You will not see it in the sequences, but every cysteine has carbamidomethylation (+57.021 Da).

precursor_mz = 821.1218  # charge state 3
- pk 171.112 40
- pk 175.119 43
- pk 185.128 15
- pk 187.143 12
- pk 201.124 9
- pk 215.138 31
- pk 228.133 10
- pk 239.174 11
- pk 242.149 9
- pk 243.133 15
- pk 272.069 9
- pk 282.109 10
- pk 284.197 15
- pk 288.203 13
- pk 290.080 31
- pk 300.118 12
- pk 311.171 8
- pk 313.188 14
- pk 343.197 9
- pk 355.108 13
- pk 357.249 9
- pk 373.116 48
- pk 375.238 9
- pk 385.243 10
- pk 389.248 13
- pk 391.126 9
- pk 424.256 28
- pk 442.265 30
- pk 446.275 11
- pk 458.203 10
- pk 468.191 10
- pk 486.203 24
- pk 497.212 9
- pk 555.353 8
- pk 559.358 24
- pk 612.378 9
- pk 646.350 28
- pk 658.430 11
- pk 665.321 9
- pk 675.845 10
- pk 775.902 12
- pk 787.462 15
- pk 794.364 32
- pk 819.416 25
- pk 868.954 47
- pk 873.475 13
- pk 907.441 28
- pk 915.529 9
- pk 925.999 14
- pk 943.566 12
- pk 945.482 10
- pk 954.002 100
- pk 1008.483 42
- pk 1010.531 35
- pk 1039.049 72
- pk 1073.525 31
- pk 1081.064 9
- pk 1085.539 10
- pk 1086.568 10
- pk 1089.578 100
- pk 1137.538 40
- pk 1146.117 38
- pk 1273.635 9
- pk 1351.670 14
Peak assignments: nothing assigned
Top candidate: unknown

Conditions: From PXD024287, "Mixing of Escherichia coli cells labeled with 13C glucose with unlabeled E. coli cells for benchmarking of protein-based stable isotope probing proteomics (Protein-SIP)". In terms of species, the sample is from Escherichia coli. The sample: strain: K-12; material: cell pellet; medium: M9 minimal medium with glucose. Proteins were subjected to digestion with trypsin. How were the spectra acquired? On Q Exactive Plus, using HCD.